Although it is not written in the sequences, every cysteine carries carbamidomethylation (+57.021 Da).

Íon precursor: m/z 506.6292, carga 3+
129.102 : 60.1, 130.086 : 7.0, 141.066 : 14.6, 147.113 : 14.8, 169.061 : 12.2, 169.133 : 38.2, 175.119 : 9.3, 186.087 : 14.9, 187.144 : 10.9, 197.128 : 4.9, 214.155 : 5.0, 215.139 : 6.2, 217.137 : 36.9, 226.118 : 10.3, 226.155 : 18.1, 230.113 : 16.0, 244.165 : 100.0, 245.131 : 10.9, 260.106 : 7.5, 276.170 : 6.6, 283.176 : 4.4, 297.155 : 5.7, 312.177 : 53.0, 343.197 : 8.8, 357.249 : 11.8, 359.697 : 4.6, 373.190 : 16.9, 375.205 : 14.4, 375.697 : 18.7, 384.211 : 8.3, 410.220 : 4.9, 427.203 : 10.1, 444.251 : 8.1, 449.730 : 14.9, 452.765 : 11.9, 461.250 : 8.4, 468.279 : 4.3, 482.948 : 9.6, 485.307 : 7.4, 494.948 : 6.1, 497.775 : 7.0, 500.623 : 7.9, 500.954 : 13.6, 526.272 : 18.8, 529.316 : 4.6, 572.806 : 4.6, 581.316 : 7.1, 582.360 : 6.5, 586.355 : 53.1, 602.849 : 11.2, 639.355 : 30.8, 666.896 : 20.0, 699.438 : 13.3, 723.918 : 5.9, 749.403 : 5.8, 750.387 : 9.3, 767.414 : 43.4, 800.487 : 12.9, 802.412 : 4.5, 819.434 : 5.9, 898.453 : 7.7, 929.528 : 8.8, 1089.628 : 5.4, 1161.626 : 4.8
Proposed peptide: ANKFKETITQIPK
Probability correct: 99%
Formula: C69H116N18O20
From protein: CWF19-like protein 2 (CWF19L2, Q2TBE0)
Location: 522-534
Protein's organism: Homo sapiens
Observed mass: 1516.866 Da
Order taken from the database: none
Fragment matches:
mz,ion
129.102,y1-H2O
130.086,y1-NH3
147.113,y1
169.061,b2-NH3
186.087,b2
226.155,y2-H2O
244.165,y2
297.155,b3-NH3
343.197,int. ITQ
357.249,y3
359.697,b6(2+)
410.220,b7(2+)
461.250,b4
468.279,y4-NH3
482.948,y12(3+)
485.307,y4
500.623,precursor-H2O(3+)
500.954,precursor-NH3(3+)
529.316,y9(2+)
572.806,b10-NH3(2+)
581.316,b10(2+)
586.355,y5
602.849,y10(2+)
666.896,y11(2+)
699.438,y6
723.918,y12(2+)
800.487,y7
802.412,b7-NH3
819.434,b7
929.528,y8
1161.626,b10

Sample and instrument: Organism: Homo sapiens. Experimental condition: strain: HEK293T; material: cells. Peptides were produced with trypsin as the protease. Fragmentation by HCD.